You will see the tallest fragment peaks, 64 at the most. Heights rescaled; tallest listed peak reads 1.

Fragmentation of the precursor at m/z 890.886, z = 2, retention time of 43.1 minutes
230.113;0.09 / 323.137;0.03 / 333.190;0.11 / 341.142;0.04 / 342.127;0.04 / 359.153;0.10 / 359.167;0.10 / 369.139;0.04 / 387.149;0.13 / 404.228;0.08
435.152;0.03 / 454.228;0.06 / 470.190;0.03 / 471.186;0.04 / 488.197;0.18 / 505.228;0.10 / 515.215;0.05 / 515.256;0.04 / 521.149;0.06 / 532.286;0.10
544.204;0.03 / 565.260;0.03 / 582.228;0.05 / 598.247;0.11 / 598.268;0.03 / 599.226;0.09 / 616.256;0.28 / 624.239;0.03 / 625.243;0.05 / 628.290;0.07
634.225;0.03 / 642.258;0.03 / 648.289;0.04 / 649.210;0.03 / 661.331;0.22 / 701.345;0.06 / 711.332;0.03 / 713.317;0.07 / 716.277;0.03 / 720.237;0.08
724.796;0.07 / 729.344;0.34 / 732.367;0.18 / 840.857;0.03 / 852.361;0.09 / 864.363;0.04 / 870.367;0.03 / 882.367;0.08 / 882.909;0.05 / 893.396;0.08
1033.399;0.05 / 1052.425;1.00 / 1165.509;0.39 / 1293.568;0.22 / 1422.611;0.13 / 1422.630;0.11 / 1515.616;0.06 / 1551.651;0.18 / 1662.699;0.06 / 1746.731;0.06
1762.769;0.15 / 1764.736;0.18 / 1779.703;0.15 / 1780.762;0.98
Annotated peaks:
ion	m/z
y(2) +WK	333.190
y(3) +A	404.228
y(4) +Q	532.286
y(5) +E	661.331
y(6) +A	732.367
y(8) +C(+57.02)C(+57.02)	1052.425
y(9) +I	1165.509
y(10) +Q	1293.568
y(11) +E	1422.611
y(12) +E	1551.651
b(2) +TQ	230.113
b(3) +E	359.153
b(4) +E	488.197
b(5) +Q	616.256
b(6) +I	729.344
y(4)-NH3	515.256
b(3)-H2O	341.142
b(3)-NH3	342.127
b(4)-H2O	470.190
b(5)-H2O	598.247
b(5)-NH3	599.226
b(6)-H2O	711.332
a(6)	701.345
precursor-NH3++	882.367
precursor	1780.762
int(QEE-H2O)	369.139
int(QEE)	387.149
int(C(+57.02)C(+57.02)AE)	521.149
Putative peptide: TQEEQIC(+57.02)C(+57.02)AEQAWK (prob. 99%)
Modified residues: carbamidomethylation on C7 and carbamidomethylation on C8
Monoisotopic mass: 1779.7556 Da
Explained intensity: 71%
Neutral mass: 1779.757 Da
Order not shown by the fragments: T1-Q2, W13-K14

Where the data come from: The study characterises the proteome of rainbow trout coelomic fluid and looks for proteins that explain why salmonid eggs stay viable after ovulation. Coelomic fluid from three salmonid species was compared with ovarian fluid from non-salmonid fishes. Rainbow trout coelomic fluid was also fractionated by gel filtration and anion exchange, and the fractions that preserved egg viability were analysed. Digest: trypsin. Instrument = timsTOF Pro.